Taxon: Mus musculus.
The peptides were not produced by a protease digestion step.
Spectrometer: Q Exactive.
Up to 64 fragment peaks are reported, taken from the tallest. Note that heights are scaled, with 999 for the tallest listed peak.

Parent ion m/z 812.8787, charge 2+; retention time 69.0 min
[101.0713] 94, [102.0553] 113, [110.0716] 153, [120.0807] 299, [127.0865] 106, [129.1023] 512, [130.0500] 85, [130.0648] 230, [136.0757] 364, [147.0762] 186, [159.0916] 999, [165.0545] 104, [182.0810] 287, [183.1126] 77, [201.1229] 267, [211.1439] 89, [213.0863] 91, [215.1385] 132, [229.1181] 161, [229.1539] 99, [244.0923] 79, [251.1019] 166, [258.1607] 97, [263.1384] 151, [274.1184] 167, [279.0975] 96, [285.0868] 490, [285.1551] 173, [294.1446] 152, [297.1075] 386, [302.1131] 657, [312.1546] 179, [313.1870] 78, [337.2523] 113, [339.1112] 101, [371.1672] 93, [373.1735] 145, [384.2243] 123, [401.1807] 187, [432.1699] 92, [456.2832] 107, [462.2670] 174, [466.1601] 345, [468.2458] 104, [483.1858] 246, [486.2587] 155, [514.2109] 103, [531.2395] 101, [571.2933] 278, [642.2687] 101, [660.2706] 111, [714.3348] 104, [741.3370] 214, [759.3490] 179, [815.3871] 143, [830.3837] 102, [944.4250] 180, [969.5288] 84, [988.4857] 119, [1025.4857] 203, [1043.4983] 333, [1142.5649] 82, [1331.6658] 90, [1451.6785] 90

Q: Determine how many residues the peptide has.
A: It has 14 residues.

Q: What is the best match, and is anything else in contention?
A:
1) EVTSDQVANVVWDY | firm, 99%

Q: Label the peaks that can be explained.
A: 182.08 [y1] | 297.11 [y2] | 483.19 [y3] | 229.12 [b2] | 759.35 [b7] | 830.38 [b8] | 944.43 [b9] | 1043.50 [b10] | 1142.56 [b11] | 279.10 [y2-H2O] | 312.15 [b3-H2O] | 514.21 [b5-H2O] | 642.27 [b6-H2O] | 741.34 [b7-H2O] | 1025.49 [b10-H2O] | 102.06 [a1] | 201.12 [a2] | 285.16 [VAN internal] | 313.19 [NVV internal] | 384.22 [VANV internal] | 401.18 [VWD internal] | 432.17 [TSDQ internal] | 101.07 [imm Q] | 136.08 [imm Y] | 159.09 [imm W]

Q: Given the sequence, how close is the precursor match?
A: Error in ppm: +0.7 (calculated m/z 812.8781).